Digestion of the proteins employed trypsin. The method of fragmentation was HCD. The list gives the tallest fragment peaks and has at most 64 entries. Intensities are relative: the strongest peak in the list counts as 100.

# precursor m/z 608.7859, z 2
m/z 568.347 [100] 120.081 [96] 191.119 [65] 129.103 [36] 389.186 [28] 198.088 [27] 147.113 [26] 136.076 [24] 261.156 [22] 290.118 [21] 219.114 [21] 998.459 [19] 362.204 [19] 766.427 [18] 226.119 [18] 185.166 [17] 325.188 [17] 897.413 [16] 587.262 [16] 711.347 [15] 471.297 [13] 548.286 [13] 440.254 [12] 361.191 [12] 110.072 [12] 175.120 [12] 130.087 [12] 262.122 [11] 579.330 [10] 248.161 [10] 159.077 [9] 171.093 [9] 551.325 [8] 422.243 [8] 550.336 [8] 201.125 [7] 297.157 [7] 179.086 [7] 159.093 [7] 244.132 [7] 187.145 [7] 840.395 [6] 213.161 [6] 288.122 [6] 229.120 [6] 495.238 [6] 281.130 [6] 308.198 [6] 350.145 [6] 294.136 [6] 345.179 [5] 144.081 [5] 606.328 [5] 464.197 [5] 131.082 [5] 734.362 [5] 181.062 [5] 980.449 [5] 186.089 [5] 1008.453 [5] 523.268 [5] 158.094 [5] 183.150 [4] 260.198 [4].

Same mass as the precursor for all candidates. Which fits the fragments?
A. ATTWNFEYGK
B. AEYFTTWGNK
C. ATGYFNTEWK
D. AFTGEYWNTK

D: AFTGEYWNTK. Matched b and y ions per candidate: 1 for A, 2 for B, 1 for C and 9 for D.

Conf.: 0.99
Fragment assignments: [(120.081, "imm. F"), (129.103, "y1-H2O"), (130.087, "y1-NH3"), (136.076, "imm. Y"), (147.113, "y1"), (159.093, "imm. W"), (191.119, "a2"), (219.114, "b2"), (248.161, "y2"), (288.122, "internal TGE"), (345.179, "y3-NH3"), (362.204, "y3"), (464.197, "internal YWN"), (548.286, "y4"), (711.347, "y5"), (840.395, "y6"), (897.413, "y7"), (980.449, "y8-H2O"), (998.459, "y8")]